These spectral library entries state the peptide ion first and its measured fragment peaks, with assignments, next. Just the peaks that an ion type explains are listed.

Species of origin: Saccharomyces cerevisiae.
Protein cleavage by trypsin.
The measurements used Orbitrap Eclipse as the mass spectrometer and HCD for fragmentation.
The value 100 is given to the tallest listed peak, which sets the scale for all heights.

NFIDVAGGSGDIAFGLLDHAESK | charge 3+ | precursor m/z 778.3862
[
[234.1230] 100 (a2)
[262.1169] 54 (b2)
[375.2045] 37 (b3)
[571.2873] 37 (y5)
[686.3188] 27 (y6)
[837.3983] 29 (y17^2)
[872.9249] 70 (y18^2)
[922.4652] 32 (y19^2)
[969.5010] 54 (y9)
[1036.5042] 27 (y21^2)
[1116.5620] 48 (y10)
[1187.6027] 47 (y11)
[1300.6758] 42 (y12)
]
ID confidence: confident

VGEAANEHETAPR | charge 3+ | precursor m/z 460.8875
[
[157.0958] 13 (b2)
[159.0751] 8 (int(GE-CO))
[175.1173] 6 (y1)
[187.0699] 20 (int(GE))
[201.0851] 4 (int(EA))
[244.0916] 4 (int(NE))
[255.1437] 9 (y2-NH3)
[257.1225] 4 (int(AAN))
[258.1071] 26 (int(GEA))
[258.1422] 3 (a3)
[267.1075] 4 (int(EH))
[272.1704] 20 (y2)
[286.1382] 6 (b3)
[329.1445] 5 (int(GEAA))
[343.2074] 14 (y3)
[355.6816] 18 (y6^2)
[411.1933] 6 (y7-H2O^2)
[420.2033] 6 (y7^2)
[444.2555] 35 (y4)
[468.7124] 7 (y8-NH3^2)
[477.2244] 26 (y8^2)
[503.7371] 3 (y9-H2O^2)
[504.2337] 6 (y9-NH3^2)
[504.7334] 6 (y9-NH3^2 M+1)
[512.7429] 42 (y9^2)
[539.2565] 3 (y10-H2O^2)
[539.7505] 9 (y10-NH3^2)
[548.2616] 59 (y10^2)
[555.2886] 4 (y5-H2O)
[573.2986] 44 (y5)
[603.7777] 18 (b12^2)
[612.7834] 15 (y11^2)
[632.2901] 11 (y12-H2O^2)
[632.7839] 23 (y12-NH3^2)
[641.2974] 100 (y12^2)
[710.3569] 52 (y6)
[821.3828] 4 (y7-H2O)
[839.3978] 27 (y7)
[936.4196] 3 (y8-NH3)
[953.4432] 37 (y8)
[1024.4799] 19 (y9)
[1095.5173] 10 (y10)
]
ID confidence: confident

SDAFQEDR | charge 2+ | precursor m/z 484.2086
[
[175.0705] 21 (a2)
[203.0654] 51 (b2)
[274.1026] 48 (b3)
[419.1887] 34 (y3)
[529.2356] 17 (y4-H2O)
[530.2250] 20 (y4-NH3)
[547.2456] 100 (y4)
[694.3146] 81 (y5)
[765.3546] 64 (y6)
]
ID confidence: confident

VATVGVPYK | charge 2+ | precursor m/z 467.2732
[
[171.1118] 21 (b2)
[173.1275] 31 (int(TV-CO))
[183.1119] 6 (int(TV-H2O))
[197.1279] 2 (int(VP))
[201.1225] 11 (int(TV))
[233.1274] 8 (int(PY-CO))
[254.1490] 13 (b3-H2O)
[258.1438] 5 (int(TVG))
[261.1233] 9 (int(PY))
[272.1605] 6 (b3)
[310.1749] 7 (y2)
[329.1815] 2 (int(ATVG))
[353.2178] 3 (b4-H2O)
[357.2121] 3 (int(TVGV))
[373.2162] 3 (y7-H2O^2)
[389.2177] 7 (y3-H2O)
[407.2279] 100 (y3)
[458.2684] 3 (prec-H2O^2)
[506.2935] 5 (y4)
[509.3098] 2 (b6-H2O)
[563.3180] 50 (y5)
[662.3862] 21 (y6)
[763.4341] 45 (y7)
[816.4627] 6 (y8-H2O)
[834.4710] 22 (y8)
]
ID confidence: confident